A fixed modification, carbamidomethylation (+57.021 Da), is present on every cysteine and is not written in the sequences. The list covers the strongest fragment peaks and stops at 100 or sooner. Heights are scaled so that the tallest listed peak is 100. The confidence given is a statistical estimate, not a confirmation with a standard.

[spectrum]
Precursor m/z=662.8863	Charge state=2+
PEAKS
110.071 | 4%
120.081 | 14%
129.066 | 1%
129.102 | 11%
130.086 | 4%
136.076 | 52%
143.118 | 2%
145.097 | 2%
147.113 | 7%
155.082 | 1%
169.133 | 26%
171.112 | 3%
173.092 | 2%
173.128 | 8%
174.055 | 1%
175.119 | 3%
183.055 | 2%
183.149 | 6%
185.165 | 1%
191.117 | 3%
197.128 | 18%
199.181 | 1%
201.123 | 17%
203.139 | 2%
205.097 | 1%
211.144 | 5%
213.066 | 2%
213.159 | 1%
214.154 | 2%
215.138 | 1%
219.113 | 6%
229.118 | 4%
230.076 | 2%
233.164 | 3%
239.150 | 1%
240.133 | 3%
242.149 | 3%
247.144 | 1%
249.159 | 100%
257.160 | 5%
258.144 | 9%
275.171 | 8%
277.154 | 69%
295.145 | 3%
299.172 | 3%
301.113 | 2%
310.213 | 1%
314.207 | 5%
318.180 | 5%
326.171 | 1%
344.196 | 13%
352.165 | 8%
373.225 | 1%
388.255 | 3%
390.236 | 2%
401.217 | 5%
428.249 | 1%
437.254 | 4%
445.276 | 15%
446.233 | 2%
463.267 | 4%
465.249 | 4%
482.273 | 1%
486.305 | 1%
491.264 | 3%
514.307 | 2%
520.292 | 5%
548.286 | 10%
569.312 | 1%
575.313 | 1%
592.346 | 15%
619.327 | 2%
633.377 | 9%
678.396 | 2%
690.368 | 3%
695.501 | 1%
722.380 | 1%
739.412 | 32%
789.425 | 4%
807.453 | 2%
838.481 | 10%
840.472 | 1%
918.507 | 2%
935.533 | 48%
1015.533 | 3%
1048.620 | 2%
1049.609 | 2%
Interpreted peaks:
mz,ion
147.11,y1+
275.17,y2+
388.26,y3+
445.28,y4+
592.35,y5+
739.41,y6+
838.48,y7+
935.53,y8+
1048.62,y9+
277.15,b2+
390.24,b3+
129.10,y1-H2O+
130.09,y1-NH3+
257.16,y2-H2O+
258.14,y2-NH3+
428.25,y4-NH3+
575.31,y5-NH3+
722.38,y6-NH3+
918.51,y8-NH3+
249.16,a2+
143.12,int(GL-CO)
169.13,int(PV-CO)
171.11,int(GL)
183.15,int(LP-CO)
197.13,int(PV)
205.10,int(FG)
211.14,int(LP)
214.15,int(LQ-CO)
242.15,int(LQ)
247.14,int(VF)
295.15,int(FF)
299.17,int(GLQ)
310.21,int(LPV)
318.18,int(FGL)
344.20,int(PVF)
352.17,int(FFG)
465.25,int(FFGL)
491.26,int(PVFF)
548.29,int(PVFFG)
120.08,imm. F
136.08,imm. Y
Match: LYLPVFFGLQK
Reliability: 0.99
Monoisotopic mass: 1323.7591 Da
Mass error: -0.8 ppm
Intensity explained: 80%
Residues the ladder does not order: L1-Y2

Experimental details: Organisms in this study: Spodoptera frugiperda and Trichoplusia ni. Recorded for this sample: strain: Sf21; material: cells; extract: tryptic peptides, high pH reversed-phase prefractionated; method: MaxQuant Andromeda peak list, HCD FTMS. For digestion, trypsin was used. Processing: isotope clusters collapsed and converted to charge 1; other peaks left as measured.